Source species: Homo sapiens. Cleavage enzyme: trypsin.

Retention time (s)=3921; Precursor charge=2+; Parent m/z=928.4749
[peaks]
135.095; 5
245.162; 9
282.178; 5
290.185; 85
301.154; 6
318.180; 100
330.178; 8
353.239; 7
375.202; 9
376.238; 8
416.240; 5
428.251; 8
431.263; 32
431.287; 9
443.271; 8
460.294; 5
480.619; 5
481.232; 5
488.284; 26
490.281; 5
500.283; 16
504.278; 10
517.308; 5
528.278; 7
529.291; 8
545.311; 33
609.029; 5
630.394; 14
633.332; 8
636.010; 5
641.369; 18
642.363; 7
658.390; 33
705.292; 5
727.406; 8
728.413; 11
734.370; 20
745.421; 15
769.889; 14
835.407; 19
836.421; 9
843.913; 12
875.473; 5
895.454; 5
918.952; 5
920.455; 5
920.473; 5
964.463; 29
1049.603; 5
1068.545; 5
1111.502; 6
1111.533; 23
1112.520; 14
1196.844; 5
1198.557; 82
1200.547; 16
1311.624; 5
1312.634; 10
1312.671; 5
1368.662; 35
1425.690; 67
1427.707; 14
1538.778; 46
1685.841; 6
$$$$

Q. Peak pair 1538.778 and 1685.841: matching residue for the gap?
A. The gap equals 147.063 and corresponds to phenylalanine (F), which has a residue mass of 147.068.

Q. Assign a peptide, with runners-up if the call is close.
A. [Carbamidomethyl]-LFIGGLSFETTEESLR
Estimated probability: 0.85

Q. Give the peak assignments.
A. 290.185 [a2], 318.180 [b2], 375.202 [int(FIGG)], 431.263 [b3], 460.294 [a4], 488.284 [b4], 504.278 [y4], 545.311 [b5], 630.394 [a6], 633.332 [y5], 658.390 [b6], 727.406 [b7-H2O], 734.370 [y6], 745.421 [b7], 769.889 [y14^2+], 835.407 [y7], 964.463 [y8], 1111.533 [y9], 1198.557 [y10], 1311.624 [y11], 1368.662 [y12], 1425.690 [y13], 1538.778 [y14], 1685.841 [y15]

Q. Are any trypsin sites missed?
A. The peptide contains none.

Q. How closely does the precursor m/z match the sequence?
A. m/z calculated: 928.4754. Resulting error: -0.6 ppm.

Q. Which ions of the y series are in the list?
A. y4, y5, y6, y7, y8, y9, y10, y11, y12, y13, y14 and y15.